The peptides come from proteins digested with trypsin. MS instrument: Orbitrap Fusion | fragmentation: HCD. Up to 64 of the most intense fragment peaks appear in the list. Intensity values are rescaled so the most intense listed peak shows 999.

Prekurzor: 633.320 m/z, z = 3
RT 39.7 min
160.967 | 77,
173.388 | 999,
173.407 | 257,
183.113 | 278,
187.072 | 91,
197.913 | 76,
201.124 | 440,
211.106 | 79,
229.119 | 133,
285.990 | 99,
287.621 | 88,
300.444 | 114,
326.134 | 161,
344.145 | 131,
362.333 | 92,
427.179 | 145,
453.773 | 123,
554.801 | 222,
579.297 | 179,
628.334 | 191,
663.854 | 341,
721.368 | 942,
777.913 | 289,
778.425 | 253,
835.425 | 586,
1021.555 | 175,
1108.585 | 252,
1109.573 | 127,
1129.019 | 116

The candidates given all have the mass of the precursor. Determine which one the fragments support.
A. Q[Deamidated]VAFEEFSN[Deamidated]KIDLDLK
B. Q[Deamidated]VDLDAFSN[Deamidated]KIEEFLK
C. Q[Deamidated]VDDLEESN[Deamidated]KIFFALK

Answer: B (Q[Deamidated]VDLDAFSN[Deamidated]KIEEFLK). Matched fragment ions of the b and y series: 2 for A, 12 for B and 5 for C.

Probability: 99%
Fragment assignments: {"187.07": "DA internal", "201.12": "a2", "211.11": "b2-H2O", "229.12": "b2", "326.13": "b3-H2O", "344.15": "b3", "453.77": "y7++", "554.80": "y9++", "628.33": "y10++", "663.85": "y11++", "721.37": "y12++", "777.91": "y13++", "778.43": "y6", "835.43": "y14++", "1021.56": "y8", "1108.59": "y9"}